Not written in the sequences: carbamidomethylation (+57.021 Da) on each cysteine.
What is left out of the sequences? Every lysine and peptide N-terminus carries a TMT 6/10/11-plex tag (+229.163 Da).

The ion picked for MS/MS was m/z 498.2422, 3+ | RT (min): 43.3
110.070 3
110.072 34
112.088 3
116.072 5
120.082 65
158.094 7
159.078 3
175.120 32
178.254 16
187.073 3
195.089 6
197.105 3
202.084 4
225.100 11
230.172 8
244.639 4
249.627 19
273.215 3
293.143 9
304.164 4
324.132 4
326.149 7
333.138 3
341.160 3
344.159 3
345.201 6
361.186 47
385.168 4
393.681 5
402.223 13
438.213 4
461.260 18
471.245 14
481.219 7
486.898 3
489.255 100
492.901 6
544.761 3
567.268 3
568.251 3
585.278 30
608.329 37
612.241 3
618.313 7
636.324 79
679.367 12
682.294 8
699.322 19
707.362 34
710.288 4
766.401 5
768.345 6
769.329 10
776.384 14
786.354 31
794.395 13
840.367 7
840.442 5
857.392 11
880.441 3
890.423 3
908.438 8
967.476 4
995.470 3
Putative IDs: {"DGSFASNSHGER": "99%"}
Modified residues: only the fixed ones
Chemical formula: C58[13C]4H94N19[15N]O23
Calculated monoisotopic mass: 1491.6905 Da
Mass error: +9.5 ppm
Taxon: Desulfitobacterium hafniense
Annotated peaks: 175.120: y1 | 304.164: y2 | 361.186: y3 | 249.627: y4++ | 585.278: y5 | 293.143: y5++ | 699.322: y6 | 786.354: y7 | 393.681: y7++ | 857.392: y8 | 345.201: b1 | 402.223: b2 | 489.255: b3 | 636.324: b4 | 707.362: b5 | 794.395: b6 | 908.438: b7 | 995.470: b8 | 158.094: y1-NH3 | 344.159: y3-NH3 | 481.219: y4-NH3 | 567.268: y5-H2O | 568.251: y5-NH3 | 682.294: y6-NH3 | 341.160: y6-H2O++ | 768.345: y7-H2O | 769.329: y7-NH3 | 385.168: y7-NH3++ | 840.367: y8-NH3 | 471.245: b3-H2O | 618.313: b4-H2O | 776.384: b6-H2O | 890.423: b7-H2O | 461.260: a3 | 608.329: a4 | 679.367: a5 | 766.401: a6 | 880.441: a7 | 967.476: a8 | 159.078: internal-AS | 187.073: internal-GE | 195.089: internal-HG | 197.105: internal-SH-CO | 202.084: internal-SN | 225.100: internal-SH | 324.132: internal-HGE | 110.072: H immonium | 112.088: R-NH3 immonium | 120.082: F immonium | 230.172: tag ion

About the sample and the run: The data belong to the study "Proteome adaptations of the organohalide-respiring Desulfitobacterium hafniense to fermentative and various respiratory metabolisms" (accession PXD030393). The material is from Desulfitobacterium hafniense DCB-2. Recorded for this sample: strain: DCB-2; material: cells; extract: OFF-Gel peptide fraction; fraction: 04. enzyme=trypsin. The instrument in this experiment was Orbitrap Fusion Lumos; ions were fragmented by HCD.